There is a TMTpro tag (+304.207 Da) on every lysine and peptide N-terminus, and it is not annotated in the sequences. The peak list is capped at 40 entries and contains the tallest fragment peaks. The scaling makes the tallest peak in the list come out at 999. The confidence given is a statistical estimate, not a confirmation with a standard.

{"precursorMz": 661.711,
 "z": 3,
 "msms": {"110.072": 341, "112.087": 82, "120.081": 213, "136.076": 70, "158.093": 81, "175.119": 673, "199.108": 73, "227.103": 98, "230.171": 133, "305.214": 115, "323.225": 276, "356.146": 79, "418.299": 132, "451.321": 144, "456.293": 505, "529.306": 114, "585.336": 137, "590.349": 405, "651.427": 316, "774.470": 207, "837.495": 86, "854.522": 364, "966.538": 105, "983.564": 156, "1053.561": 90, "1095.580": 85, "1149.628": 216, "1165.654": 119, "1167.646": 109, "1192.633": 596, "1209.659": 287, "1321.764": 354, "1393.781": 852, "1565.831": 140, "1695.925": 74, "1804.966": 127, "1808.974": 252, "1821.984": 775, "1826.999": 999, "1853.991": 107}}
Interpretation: LGDALPEEIREPALR
Reliability: 0.99
Also possible: -
Formula: C81[13C]7H148N22[15N]2O27 | Theoretical neutral mass: 1982.1121 Da | Bond coverage: 9 of 14 | Organism: Homo sapiens | Observed mass: 1982.111 Da | Order not fixed by the main ion series: G2-D3, A4-L5, P6-E7, I9-R10, P12-A13
Annotated peaks:
175.119 y1
456.293 y4
585.336 y5
854.522 y7
983.564 y8
1209.659 y10
1393.781 y12
1565.831 y14
418.299 b1
590.349 b3
774.470 b5
1695.925 b13
158.093 y1-NH3
837.495 y7-NH3
966.538 y8-NH3
1095.580 y9-NH3
1192.633 y10-NH3
199.108 internal-PE-CO
227.103 internal-PE
356.146 internal-PEE
112.087 immonium R-NH3
305.214 tag ion

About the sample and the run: Species sampled: Homo sapiens. The digesting enzyme was trypsin. Measured on Q Exactive HF-X. The peak lists were processed by MaxQuant, which moves fragments of known charge to their 1+ m/z.